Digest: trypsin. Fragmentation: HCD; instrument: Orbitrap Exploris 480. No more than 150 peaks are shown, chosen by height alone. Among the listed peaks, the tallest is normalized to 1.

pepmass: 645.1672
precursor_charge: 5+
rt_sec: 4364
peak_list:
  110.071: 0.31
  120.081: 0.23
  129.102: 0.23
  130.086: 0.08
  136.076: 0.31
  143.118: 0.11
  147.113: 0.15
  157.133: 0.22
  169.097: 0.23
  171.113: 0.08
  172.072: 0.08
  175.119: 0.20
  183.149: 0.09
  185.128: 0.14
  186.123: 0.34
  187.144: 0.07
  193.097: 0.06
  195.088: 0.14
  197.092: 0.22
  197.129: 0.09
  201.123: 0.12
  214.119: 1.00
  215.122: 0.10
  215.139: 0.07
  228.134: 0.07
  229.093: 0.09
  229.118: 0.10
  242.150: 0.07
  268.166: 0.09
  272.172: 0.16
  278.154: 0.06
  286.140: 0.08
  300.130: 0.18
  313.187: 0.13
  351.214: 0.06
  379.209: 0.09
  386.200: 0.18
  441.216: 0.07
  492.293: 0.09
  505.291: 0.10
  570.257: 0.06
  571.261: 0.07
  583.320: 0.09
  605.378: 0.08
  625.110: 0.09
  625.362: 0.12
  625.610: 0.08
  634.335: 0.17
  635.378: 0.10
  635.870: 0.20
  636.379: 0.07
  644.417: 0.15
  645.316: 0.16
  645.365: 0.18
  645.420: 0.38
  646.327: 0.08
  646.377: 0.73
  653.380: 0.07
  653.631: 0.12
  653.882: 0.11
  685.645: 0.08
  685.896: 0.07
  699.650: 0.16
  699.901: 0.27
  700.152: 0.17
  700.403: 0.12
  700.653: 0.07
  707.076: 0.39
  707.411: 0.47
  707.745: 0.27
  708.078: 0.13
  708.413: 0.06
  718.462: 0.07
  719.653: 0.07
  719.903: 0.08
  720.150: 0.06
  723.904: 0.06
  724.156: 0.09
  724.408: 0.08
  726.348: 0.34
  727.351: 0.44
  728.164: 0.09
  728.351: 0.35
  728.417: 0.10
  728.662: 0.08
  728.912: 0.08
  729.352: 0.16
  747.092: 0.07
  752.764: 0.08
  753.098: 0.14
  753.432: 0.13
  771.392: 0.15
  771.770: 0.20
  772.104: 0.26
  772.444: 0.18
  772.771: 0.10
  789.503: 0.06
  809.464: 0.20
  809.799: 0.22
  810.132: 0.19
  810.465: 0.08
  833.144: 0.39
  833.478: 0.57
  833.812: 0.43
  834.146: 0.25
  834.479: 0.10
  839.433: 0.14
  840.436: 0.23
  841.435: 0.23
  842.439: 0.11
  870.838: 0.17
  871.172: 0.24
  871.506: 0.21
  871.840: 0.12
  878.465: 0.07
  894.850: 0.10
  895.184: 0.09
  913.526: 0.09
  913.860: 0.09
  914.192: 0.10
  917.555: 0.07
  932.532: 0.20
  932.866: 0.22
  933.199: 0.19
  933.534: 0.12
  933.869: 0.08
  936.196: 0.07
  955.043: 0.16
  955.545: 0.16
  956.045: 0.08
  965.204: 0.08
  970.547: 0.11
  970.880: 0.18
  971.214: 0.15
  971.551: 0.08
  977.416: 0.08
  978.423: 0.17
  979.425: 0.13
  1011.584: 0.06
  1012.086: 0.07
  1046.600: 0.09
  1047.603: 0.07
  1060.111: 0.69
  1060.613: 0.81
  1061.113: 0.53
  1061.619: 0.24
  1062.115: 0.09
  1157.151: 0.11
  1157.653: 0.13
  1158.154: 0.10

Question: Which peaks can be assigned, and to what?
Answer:
175.119  y1
505.291  y4
634.335  y5
771.392  y6
386.200  y6 2+
955.043  y18 2+
1011.584  y19 2+
1060.111  y20 2+
707.076  y20 3+
752.764  y21 3+
1157.151  y22 2+
771.770  y22 3+
809.464  y23 3+
833.144  y24 3+
870.838  y25 3+
913.526  y27 3+
932.532  y28 3+
970.547  y29 3+
214.119  b2
313.187  b3
197.092  b2-NH3
186.123  a2
143.118  internal LG-CO
157.133  internal AI-CO
171.113  internal LG
172.072  internal NG
185.128  internal AI
195.088  internal GH
201.123  internal SL
229.093  internal NGG
268.166  internal PIG
300.130  internal NGGA
379.209  internal ALGH
110.071  Imm-H
215.122  b2 M+1
707.411  y20 3+ M+1
707.745  y20 3+ M+2
708.078  y20 3+ M+3
753.098  y21 3+ M+1
753.432  y21 3+ M+2
772.104  y22 3+ M+1
772.444  y22 3+ M+2
809.799  y23 3+ M+1
810.132  y23 3+ M+2
810.465  y23 3+ M+3
833.478  y24 3+ M+1
833.812  y24 3+ M+2
834.146  y24 3+ M+3
871.172  y25 3+ M+1
871.506  y25 3+ M+2
871.840  y25 3+ M+3
913.860  y27 3+ M+1
914.192  y27 3+ M+2
932.866  y28 3+ M+1
933.199  y28 3+ M+2
933.534  y28 3+ M+3
955.545  y18 2+ M+1
956.045  y18 2+ M+2
970.880  y29 3+ M+1
971.214  y29 3+ M+2
971.551  y29 3+ M+3
1012.086  y19 2+ M+1
1060.613  y20 2+ M+1
1061.113  y20 2+ M+2
1061.619  y20 2+ M+3
1157.653  y22 2+ M+1
1158.154  y22 2+ M+2

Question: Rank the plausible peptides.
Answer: VNVNGGAIALGHPIGASGARILVSLLHEMAKR
Match confidence: 0.99
Probably co-isolated: QLEQAILAVFR, charge 2, m/z 644.38; its peaks: b2 242.150, y4 492.293, y5 605.378, y6 718.462, y7 789.503, y8 917.555, y9 1046.600